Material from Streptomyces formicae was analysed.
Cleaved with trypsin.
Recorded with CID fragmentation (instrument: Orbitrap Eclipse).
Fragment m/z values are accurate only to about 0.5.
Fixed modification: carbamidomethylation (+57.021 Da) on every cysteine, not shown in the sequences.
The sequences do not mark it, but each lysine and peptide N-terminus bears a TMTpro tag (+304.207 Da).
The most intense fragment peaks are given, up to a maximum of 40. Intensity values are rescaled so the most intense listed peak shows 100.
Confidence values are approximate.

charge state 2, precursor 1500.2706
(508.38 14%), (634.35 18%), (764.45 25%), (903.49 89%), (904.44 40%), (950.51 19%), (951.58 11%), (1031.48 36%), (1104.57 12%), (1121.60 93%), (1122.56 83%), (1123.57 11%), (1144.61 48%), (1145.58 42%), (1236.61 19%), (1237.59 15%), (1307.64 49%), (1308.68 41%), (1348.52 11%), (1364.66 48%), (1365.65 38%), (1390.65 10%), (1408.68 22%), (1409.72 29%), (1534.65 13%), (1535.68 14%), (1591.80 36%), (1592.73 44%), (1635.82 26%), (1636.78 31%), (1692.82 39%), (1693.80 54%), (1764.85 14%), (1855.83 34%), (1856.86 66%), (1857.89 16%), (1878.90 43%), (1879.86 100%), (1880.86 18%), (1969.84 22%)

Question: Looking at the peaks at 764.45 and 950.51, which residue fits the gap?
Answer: Gap 186.06: tryptophan (W), residue mass 186.08.

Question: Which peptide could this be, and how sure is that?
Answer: {"ISEGPDGAIYTGGLGADGNWGQAGK": "very strong, 99%"}

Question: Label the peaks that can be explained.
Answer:
ion	m/z
y_2	508.38
b_3	634.35
y_5	764.45
b_6	903.49
b_6 isotope	904.44
y_6	950.51
y_6 isotope	951.58
b_8	1031.48
y_8-NH3	1104.57
y_8	1121.60
y_8 isotope	1122.56
b_9	1144.61
b_9 isotope	1145.58
y_9	1236.61
y_9 isotope	1237.59
y_10 or b_10	1307.64
y_11	1364.66
y_11 isotope	1365.65
b_11-H2O	1390.65
b_11	1408.68
y_13	1534.65
y_13 isotope	1535.68
y_14	1591.80
y_14 isotope	1592.73
b_14	1635.82
b_14 isotope	1636.78
y_15	1692.82
y_16	1855.83
b_17	1878.90

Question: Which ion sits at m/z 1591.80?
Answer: The ion y_14 accounts for m/z 1591.80: the last 14 residues (GGLGADGNWGQAGK), charge 1+.